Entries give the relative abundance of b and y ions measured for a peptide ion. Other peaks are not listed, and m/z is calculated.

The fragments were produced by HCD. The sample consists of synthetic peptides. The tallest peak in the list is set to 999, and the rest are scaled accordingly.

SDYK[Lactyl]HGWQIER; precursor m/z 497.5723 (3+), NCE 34
175.12	621	y1+
203.07	247	b2+
209.13	24	y3++
304.16	186	y2+
417.25	414	y3+
463.24	540	y7++
545.30	425	y4+
563.29	348	y8++
644.83	168	y9++
731.38	241	y5+
760.33	30	b6+
788.40	999	y6+
925.46	649	y7+
1125.58	60	y8+

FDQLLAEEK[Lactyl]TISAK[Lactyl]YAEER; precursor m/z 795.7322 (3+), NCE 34
175.12	226	y1+
263.10	84	b2+
304.16	187	y2+
391.16	290	b3+
433.20	144	y3+
434.21	79	y6++
469.73	14	y7++
504.24	353	y4+
504.25	353	b4+
617.33	78	b5+
667.30	460	y5+
688.37	73	b6+
817.41	54	b7+
849.42	17	y13++
867.42	361	y6+
938.46	335	y7+
946.45	41	b8+
1025.49	999	y8+
1138.57	274	y9+
1146.57	28	b9+
1239.62	236	y10+
1247.62	25	b10+
1360.70	12	b11+
1439.74	28	y11+
1568.78	16	y12+

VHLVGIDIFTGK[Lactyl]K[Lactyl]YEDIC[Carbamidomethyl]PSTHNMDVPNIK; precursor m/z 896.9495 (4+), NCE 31
147.11	583	y1+
237.13	528	b2+
260.20	173	y2+
343.20	60	y6++
350.22	489	b3+
374.24	143	y3+
449.29	263	b4+
471.29	866	y4+
534.27	67	y9++
548.31	828	b10++
570.36	370	y5+
619.39	273	b6+
676.84	999	y12++
734.42	505	b7+
777.40	265	b19+++
816.43	98	y7+
847.50	669	b8+
930.47	24	y8+
994.57	284	b9+
1117.02	130	y18++
1162.57	127	y29+++
1165.59	229	b19++
1168.58	113	y10+
1209.11	149	b20++
1217.07	177	y19++
1352.66	404	y12+
1352.76	93	b12+
1385.18	33	b23++
1552.87	322	b13+
1960.01	96	b16+
2032.91	64	y17+

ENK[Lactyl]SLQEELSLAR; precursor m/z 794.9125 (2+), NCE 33
175.12	276	y1+
244.09	47	b2+
246.16	128	y2+
359.24	102	y3+
444.21	253	b3+
446.27	260	y4+
531.24	31	b4+
559.36	202	y5+
688.40	307	y6+
817.44	601	y7+
945.50	762	y8+
1058.58	532	y9+
1145.62	999	y10+
1230.58	79	b10+
1345.73	136	y11+

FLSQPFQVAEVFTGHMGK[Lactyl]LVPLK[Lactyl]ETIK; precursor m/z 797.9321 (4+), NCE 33
147.11	32	y1+
260.20	11	y2+
261.16	143	b2+
348.19	31	b3+
361.24	31	y3+
450.77	244	y7++
476.25	64	b4+
490.29	46	y4+
500.31	11	y8++
573.30	15	b5+
690.40	90	y5+
720.37	28	b6+
803.49	51	y6+
819.47	10	y13++
844.93	8	b15++
847.98	16	y14++
848.43	66	b7+
898.50	25	y15++
900.54	999	y7+
938.96	7	b17++
972.04	46	y16++
999.61	51	y8+
1018.54	22	b9+
1021.57	20	y17++
1039.01	23	b18++
1086.09	31	y18++
1095.56	7	b19++
1112.69	26	y9+
1121.61	36	y19++
1147.58	53	b10+
1171.15	16	y20++
1246.65	20	b11+
1369.83	36	y11+
1500.87	15	y12+